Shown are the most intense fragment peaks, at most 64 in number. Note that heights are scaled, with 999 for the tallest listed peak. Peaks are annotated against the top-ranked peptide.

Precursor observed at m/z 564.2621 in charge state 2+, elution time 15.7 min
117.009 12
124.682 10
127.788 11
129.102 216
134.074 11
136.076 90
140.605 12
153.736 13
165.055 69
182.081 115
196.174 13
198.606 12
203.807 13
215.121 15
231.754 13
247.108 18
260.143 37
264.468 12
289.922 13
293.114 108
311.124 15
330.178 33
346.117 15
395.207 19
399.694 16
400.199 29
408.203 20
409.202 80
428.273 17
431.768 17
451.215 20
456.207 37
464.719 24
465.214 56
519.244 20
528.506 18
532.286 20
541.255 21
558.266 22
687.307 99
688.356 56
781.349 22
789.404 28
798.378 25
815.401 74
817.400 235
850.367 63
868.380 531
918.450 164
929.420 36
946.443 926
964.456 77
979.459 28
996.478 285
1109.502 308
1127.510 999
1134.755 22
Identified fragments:
* 136.08 = Y immonium
* 182.08 = y1
* 260.14 = b2
* 293.11 = y2-H2O
* 311.12 = y2
* 400.20 = b7-H2O(2+)
* 409.20 = b7(2+)
* 464.72 = b8-H2O(2+)
* 465.21 = b8-NH3(2+)
* 688.36 = b6
* 781.35 = y6
* 789.40 = a7
* 817.40 = b7
* 850.37 = y7-H2O
* 868.38 = y7
* 918.45 = a8
* 929.42 = b8-NH3
* 946.44 = b8
* 996.48 = y8
* 1127.51 = prec
Best match: MKSRANEEY, confident, 99%
Mass error: +1.7 ppm | Cleavages seen: 6 of 8 | Source protein: Tight junction protein 2 (TJP2, Q9UDY2) | Protein positions: 311-319 | Protein's organism: Homo sapiens | Order taken from the database: R4-N6

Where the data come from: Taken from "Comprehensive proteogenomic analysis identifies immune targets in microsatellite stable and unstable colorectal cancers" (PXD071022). Sample from Homo sapiens. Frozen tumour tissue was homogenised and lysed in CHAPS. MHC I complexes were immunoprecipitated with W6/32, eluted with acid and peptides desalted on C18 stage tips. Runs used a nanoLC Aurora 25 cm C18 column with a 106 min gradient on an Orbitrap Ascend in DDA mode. No enzymatic digestion preceded the measurement of these peptides. For these measurements the instrument was Orbitrap Ascend.